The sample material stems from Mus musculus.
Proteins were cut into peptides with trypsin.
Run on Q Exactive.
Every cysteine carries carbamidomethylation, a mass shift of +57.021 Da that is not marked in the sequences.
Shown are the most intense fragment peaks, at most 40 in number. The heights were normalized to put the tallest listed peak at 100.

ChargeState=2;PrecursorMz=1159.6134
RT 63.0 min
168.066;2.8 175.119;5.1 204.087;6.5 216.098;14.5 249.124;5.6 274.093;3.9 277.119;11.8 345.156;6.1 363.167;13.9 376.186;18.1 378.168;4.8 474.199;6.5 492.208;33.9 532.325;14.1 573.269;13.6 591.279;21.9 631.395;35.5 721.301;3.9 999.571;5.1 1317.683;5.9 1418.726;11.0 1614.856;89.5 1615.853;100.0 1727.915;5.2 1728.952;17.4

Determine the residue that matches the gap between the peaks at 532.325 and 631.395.
Subtraction gives 99.070, which matches the residue mass of valine (V) (99.068).

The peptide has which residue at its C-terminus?
R, that is, arginine.

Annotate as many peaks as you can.
175.119 y(1) +R, 532.325 y(4) +PFI, 631.395 y(5) +V, 999.571 y(9), 1317.683 y(13), 1418.726 y(14) +T, 1614.856 y(16) +PV, 216.098 b(2) +NT, 363.167 b(3) +F, 492.208 b(4) +E, 591.279 b(5) +V, 345.156 b(3)-H2O, 474.199 b(4)-H2O, 573.269 b(5)-H2O, 249.124 int TF, 277.119 int FE, 376.186 int FEV, 378.168 int TFE, 1615.853 y(16) 13C

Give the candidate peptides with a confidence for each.
NTFEVIPVTSSGSPVGDVPFIR, very high, 99%

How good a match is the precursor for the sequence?
Calc. m/z 1159.6050, error +7.3 ppm.

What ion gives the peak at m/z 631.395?
Assignment for m/z 631.395: y(5), i.e. the last 5 residues (VPFIR), charge 1+.